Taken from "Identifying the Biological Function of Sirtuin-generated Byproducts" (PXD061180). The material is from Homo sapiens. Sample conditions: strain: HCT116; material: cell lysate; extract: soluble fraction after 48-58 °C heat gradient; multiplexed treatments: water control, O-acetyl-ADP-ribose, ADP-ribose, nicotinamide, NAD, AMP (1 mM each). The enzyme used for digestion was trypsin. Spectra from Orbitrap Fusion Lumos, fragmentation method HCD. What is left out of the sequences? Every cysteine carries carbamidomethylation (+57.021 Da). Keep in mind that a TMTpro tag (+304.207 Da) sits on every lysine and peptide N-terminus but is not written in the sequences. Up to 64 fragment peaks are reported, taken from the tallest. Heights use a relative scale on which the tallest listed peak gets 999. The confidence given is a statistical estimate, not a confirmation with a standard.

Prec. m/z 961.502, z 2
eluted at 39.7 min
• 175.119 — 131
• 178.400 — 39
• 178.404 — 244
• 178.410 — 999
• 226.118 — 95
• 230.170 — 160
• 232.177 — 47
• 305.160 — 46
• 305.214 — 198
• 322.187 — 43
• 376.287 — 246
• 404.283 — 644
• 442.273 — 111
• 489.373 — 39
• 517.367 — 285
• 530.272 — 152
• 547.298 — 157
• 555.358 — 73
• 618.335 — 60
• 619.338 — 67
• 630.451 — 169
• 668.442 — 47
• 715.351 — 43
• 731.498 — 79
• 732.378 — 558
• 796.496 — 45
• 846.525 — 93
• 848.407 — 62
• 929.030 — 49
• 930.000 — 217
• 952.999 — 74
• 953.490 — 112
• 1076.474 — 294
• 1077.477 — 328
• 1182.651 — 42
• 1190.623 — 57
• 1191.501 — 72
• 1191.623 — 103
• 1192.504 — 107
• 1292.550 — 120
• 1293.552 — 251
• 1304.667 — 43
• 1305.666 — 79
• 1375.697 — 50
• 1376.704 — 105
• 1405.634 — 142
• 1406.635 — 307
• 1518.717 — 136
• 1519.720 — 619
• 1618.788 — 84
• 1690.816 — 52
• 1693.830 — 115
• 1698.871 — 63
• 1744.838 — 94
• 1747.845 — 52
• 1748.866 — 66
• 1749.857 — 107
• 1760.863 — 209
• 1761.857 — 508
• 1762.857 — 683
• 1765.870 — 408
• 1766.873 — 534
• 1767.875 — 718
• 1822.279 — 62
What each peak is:
175.119 y1 +R
322.187 y2 +F
547.298 y4 +PQ
618.335 y5 +A
732.378 y6 +N
1076.474 y9 +DND
1191.501 y10 +D
1292.550 y11 +T
1405.634 y12 +L
1518.717 y13 +I
404.283 b1 +V
517.367 b2 +I
630.451 b3 +L
731.498 b4 +T
846.525 b5 +D
1190.623 b8 +DND
1304.667 b9 +N
1375.697 b10 +A
305.160 y2-NH3
530.272 y4-NH3
715.351 y6-NH3
376.287 a1
489.373 a2
305.214 whole tag
1077.477 y9 isotope
Best candidate: VILTDDNDNAPQFR (99%)
Chemical formula: C77[13C]7H133N21[15N]2O28 | Calculated mass: 1920.9866 Da | Share of listed intensity explained: 35% | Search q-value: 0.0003 | Source protein: Protocadherin Fat 1 (FAT1, Q14517) | Protein positions: 2584-2597 | Taxon: Homo sapiens | Neutral mass: 1920.989 Da